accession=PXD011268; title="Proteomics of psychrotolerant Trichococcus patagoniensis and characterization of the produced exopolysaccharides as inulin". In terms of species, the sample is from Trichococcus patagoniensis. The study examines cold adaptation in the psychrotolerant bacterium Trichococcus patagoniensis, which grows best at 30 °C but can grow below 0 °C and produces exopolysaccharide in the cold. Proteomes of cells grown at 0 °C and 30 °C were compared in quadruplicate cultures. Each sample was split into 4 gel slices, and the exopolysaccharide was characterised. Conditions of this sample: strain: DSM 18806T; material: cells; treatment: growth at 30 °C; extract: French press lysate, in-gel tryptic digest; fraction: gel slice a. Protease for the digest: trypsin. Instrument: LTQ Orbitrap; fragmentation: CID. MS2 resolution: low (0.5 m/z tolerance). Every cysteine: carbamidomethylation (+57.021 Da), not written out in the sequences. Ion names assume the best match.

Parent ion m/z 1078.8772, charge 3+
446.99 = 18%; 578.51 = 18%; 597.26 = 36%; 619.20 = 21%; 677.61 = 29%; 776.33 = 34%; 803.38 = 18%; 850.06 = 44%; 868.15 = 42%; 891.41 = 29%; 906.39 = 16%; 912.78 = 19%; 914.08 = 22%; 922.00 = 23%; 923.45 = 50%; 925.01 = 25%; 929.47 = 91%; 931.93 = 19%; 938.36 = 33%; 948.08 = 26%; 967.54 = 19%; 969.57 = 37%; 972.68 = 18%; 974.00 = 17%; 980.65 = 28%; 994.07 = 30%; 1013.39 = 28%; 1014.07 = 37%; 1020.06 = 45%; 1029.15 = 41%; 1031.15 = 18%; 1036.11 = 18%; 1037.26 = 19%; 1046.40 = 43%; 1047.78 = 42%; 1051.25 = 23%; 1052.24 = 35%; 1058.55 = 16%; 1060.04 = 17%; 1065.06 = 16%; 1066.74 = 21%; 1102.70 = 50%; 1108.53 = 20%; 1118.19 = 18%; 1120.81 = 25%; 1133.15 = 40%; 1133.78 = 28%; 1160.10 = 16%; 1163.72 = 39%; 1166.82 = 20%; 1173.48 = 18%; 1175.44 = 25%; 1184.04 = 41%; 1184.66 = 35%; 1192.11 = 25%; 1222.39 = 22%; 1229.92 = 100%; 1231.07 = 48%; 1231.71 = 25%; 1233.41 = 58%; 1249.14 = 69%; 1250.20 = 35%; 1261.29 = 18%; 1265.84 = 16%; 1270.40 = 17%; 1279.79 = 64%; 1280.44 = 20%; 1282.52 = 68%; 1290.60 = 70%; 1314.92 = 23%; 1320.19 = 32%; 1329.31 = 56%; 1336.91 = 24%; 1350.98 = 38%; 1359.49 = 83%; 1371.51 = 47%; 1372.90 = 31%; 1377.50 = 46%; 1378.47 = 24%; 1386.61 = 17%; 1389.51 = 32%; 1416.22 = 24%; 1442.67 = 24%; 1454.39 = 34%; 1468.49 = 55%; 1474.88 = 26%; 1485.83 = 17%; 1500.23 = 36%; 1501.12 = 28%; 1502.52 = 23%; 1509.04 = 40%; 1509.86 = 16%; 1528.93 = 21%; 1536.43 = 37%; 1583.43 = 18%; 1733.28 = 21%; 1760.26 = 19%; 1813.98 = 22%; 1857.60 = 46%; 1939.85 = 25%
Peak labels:
| m/z | ion |
|---|---|
| 446.99 | y_4 |
| 776.33 | y_7 |
| 1020.06 | y_9 |
| 1133.15 | y_10 |
| 1261.29 | y_11 |
| 1389.51 | y_12 |
| 1502.52 | y_13 |
| 1857.60 | y_16 |
| 929.47 | y_16++ |
| 1029.15 | y_18++ |
| 1102.70 | y_19++ |
| 1184.04 | y_20++ |
| 1233.41 | y_21++ |
| 1290.60 | y_22++ |
| 906.39 | y_23+++ |
| 868.15 | b_7 |
| 1031.15 | b_8 |
| 1249.14 | b_10 |
| 1377.50 | b_11 |
| 923.45 | b_15++ |
| 1051.25 | b_17++ |
| 1229.92 | b_20++ |
| 1279.79 | b_21++ |
| 1329.31 | b_22++ |
| 1509.04 | b_25++ |
| 1270.40 | b_21-H2O++ |
| 1359.49 | y_23++ or b_11-H2O |
| 1250.20 | b_10 isotope |
| 1378.47 | b_11 isotope |
Shortlist:
#1 EFQLHNVYFAKPEEIQQLEDVVMNDAK | high, 90%
Mods: none; Chemical formula: C145H220N36O46S; Bonds covered: 18 of 26; From protein: Aldehyde-alcohol dehydrogenase (C8U37_1337, A0A2T5I843); Position in protein: 277-303; Neutral mass: 3233.610 Da